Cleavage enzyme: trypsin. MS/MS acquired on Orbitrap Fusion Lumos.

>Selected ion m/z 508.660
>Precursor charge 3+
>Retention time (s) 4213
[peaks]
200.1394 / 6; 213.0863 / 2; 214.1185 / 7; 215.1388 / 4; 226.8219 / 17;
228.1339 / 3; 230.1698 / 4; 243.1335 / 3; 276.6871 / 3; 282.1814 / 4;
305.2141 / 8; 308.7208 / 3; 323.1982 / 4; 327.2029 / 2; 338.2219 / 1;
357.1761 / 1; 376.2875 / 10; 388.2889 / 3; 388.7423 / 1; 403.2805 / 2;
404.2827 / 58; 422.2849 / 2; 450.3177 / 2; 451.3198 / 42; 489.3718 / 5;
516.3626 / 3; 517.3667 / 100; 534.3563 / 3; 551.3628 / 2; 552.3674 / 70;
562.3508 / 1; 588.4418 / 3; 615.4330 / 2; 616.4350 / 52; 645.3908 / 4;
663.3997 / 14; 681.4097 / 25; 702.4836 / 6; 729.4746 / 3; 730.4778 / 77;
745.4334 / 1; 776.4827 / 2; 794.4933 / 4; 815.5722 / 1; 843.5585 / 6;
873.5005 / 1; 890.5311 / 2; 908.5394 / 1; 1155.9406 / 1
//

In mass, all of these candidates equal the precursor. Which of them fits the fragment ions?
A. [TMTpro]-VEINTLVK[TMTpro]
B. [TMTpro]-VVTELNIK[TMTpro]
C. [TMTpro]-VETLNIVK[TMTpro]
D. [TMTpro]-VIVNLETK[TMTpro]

D, sequence [TMTpro]-VIVNLETK[TMTpro]. b and y ions that find a matching peak: 2 for A, 2 for B, 2 for C and 11 for D.

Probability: 99%
Interpreted peaks:
m/z 451.3198: y1
m/z 552.3674: y2
m/z 276.6871: y2++
m/z 681.4097: y3
m/z 794.4933: y4
m/z 908.5394: y5
m/z 404.2827: b1
m/z 517.3667: b2
m/z 616.4350: b3
m/z 730.4778: b4
m/z 843.5585: b5
m/z 534.3563: y2-H2O
m/z 663.3997: y3-H2O
m/z 776.4827: y4-H2O
m/z 388.7423: y4-H2O++
m/z 890.5311: y5-H2O
m/z 376.2875: a1
m/z 489.3718: a2
m/z 588.4418: a3
m/z 702.4836: a4
m/z 815.5722: a5
m/z 200.1394: int. NL-CO
m/z 214.1185: int. VN
m/z 215.1388: int. LE-CO
m/z 228.1339: int. NL
m/z 243.1335: int. LE
m/z 327.2029: int. IVN
m/z 357.1761: int. NLE
m/z 305.2141: tag ion